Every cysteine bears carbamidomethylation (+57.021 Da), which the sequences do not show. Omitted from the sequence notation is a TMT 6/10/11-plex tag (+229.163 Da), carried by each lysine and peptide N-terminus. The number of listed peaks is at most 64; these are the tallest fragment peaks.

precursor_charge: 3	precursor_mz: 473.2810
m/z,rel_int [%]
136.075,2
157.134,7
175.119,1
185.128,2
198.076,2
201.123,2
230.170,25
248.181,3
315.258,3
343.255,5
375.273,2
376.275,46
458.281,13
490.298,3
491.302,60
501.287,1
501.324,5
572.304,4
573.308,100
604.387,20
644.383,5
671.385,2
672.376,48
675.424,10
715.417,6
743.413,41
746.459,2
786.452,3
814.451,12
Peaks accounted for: 157.13 = int(AL-CO) | 185.13 = int(AL) | 230.17 = whole tag | 315.26 = a1 | 343.26 = b1 | 376.28 = y1 | 458.28 = b2 | 491.30 = y2 | 573.31 = b3 | 604.39 = y3 | 644.38 = a4 | 672.38 = b4 | 675.42 = y4 | 715.42 = a5 | 743.41 = b5 | 746.46 = y5 | 786.45 = a6 | 814.45 = b6
What it could be:
1) IDDVAALDK | 99%
Modifications: only the fixed ones | Backbone bonds with an ion: 8 of 8 | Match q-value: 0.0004 | Protein match: Glycogen phosphorylase, liver form (PYGL, P06737) | Position in protein: 716-724 | Order taken from the database: none

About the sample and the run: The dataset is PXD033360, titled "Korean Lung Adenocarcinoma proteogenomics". The biological source of the sample is Homo sapiens. Experimental condition: material: lung tissue; clinical group: never-smoker lung adenocarcinoma without EGFR or ALK alteration; extract: tryptic peptides, high-pH reversed-phase fraction, global proteome; fraction: 8. The protease here was trypsin. Note that the data were acquired on Q Exactive with HCD fragmentation.